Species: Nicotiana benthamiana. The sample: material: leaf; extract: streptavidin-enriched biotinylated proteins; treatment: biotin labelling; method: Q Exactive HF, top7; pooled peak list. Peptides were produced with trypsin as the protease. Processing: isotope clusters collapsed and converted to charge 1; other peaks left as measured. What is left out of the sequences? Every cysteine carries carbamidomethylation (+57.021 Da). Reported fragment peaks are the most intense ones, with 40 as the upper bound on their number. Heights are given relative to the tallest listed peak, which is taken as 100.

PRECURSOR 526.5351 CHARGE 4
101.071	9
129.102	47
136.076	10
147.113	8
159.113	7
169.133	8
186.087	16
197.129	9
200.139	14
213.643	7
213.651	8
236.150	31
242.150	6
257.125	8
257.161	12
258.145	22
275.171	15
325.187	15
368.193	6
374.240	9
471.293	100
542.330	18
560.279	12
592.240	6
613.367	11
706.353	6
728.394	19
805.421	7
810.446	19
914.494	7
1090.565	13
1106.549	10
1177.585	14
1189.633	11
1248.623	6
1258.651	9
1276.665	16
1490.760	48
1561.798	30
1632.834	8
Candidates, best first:
1. ANAKPVKEDHVSVDAAPVQK: very strong
Modifications: none | Molecular formula: C91H151N27O30 | Error: -0.3 ppm | Matched intensity: 83% | Residues whose order the peaks leave open: A1-N2, K4-H10
Peaks accounted for: 147.113 -> y1, 275.171 -> y2, 374.240 -> y3, 471.293 -> y4, 236.150 -> y4++, 542.330 -> y5, 613.367 -> y6, 728.394 -> y7, 914.494 -> y9, 186.087 -> b2, 257.125 -> b3, 1090.565 -> b10, 1189.633 -> b11, 1276.665 -> b12, 1490.760 -> b14, 1561.798 -> b15, 1632.834 -> b16, 129.102 -> y1-H2O, 257.161 -> y2-H2O, 258.145 -> y2-NH3, 1248.623 -> y12-NH3, 368.193 -> b4-NH3, 1258.651 -> b12-H2O, 169.133 -> int PV-CO, 197.129 -> int PV, 200.139 -> int AK, 325.187 -> int PVQ, 706.353 -> int PVKEDH, 101.071 -> imm. Q